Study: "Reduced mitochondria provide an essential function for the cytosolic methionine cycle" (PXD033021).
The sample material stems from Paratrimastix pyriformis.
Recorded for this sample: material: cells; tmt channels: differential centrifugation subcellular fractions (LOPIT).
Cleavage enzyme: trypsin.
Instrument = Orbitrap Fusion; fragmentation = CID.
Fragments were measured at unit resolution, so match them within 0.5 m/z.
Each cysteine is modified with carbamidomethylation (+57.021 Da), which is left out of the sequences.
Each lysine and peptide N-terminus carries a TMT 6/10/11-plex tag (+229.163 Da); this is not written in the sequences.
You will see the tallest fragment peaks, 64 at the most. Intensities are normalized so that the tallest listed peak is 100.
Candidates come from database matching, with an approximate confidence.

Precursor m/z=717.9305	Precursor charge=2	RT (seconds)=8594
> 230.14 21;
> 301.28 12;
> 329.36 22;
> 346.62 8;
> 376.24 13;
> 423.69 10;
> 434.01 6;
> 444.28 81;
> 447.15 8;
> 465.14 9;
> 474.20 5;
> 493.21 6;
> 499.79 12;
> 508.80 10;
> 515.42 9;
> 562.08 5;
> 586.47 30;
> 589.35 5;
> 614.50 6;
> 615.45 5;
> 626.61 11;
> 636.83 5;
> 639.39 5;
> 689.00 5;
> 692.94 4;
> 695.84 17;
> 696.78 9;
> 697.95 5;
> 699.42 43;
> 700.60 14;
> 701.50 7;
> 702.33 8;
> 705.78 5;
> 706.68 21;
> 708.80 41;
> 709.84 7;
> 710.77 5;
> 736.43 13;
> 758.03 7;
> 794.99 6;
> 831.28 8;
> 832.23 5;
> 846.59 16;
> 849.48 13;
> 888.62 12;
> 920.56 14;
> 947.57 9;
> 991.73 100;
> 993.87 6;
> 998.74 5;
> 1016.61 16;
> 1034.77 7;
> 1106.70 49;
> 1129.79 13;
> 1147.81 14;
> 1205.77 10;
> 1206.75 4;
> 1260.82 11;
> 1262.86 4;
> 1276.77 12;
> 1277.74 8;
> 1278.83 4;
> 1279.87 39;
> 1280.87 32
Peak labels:
mz,ion
301.28,a1
329.36,b1
444.28,b2
515.42,b3
586.47,b4
589.35,y5
699.42,b5
700.60,b5 isotope
708.80,p-H2O^2+
736.43,y6
846.59,b6
849.48,y7
920.56,y8
947.57,b7
991.73,y9
1016.61,b8-H2O
1034.77,b8
1106.70,y10
1129.79,b9-H2O
1147.81,b9
1260.82,b10
Candidate sequences:
1) VDAALFTSILR [confident]
Modified residues: only the fixed ones
Precursor error: +1.4 ppm
Cleavages seen: 10 of 10
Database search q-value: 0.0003
Source protein: Phosphate transport (Pho88) (PAPYR_6859, A0ABQ8UEA4)
Neutral mass: 1433.846 Da
Order not fixed by the main ion series: none